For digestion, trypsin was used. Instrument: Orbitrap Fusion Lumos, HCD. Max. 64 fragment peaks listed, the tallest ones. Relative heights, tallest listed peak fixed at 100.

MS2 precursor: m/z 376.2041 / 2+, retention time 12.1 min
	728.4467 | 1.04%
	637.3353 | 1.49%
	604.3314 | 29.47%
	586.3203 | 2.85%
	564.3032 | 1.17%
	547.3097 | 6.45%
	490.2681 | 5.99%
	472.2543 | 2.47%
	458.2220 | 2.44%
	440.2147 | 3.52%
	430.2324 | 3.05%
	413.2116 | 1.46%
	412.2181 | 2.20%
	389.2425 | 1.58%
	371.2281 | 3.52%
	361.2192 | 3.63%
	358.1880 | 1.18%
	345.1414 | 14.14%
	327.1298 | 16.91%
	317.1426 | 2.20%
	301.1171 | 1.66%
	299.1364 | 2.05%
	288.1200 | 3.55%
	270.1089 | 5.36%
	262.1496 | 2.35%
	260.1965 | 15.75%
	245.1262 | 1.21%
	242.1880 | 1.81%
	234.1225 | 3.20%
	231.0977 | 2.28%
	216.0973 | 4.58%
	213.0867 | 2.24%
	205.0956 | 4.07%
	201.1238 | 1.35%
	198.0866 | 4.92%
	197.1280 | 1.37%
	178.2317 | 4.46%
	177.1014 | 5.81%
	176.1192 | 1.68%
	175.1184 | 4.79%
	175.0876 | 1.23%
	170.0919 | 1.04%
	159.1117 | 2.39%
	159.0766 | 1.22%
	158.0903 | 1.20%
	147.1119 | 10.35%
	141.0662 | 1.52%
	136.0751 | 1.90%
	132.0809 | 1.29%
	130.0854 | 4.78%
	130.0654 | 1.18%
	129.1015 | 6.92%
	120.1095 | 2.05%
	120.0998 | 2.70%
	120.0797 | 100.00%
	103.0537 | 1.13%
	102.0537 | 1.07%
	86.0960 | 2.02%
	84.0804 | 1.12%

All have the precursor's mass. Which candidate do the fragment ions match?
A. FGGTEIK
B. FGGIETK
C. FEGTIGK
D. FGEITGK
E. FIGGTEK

Chosen: A (FGGTEIK).

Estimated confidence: 95%
Marked peaks: {"immonium K-NH3": 84.0804, "immonium L/I": 86.0960, "immonium E": 102.0537, "immonium F": 120.0797, "y1-H2O": 129.1015, "y1-NH3": 130.0854, "internal GT-H2O": 141.0662, "y1": 147.1119, "internal GT": 159.0766, "a2": 177.1014, "internal GGT-H2O": 198.0866, "b2": 205.0956, "internal TE-H2O": 213.0867, "internal GGT": 216.0973, "internal TE": 231.0977, "a3": 234.1225, "y2-H2O": 242.1880, "y2": 260.1965, "internal GTE-H2O": 270.1089, "internal GTE": 288.1200, "internal GGTE": 345.1414, "y3-H2O": 371.2281, "y3": 389.2425, "y5": 547.3097, "y6-H2O": 586.3203, "y6": 604.3314}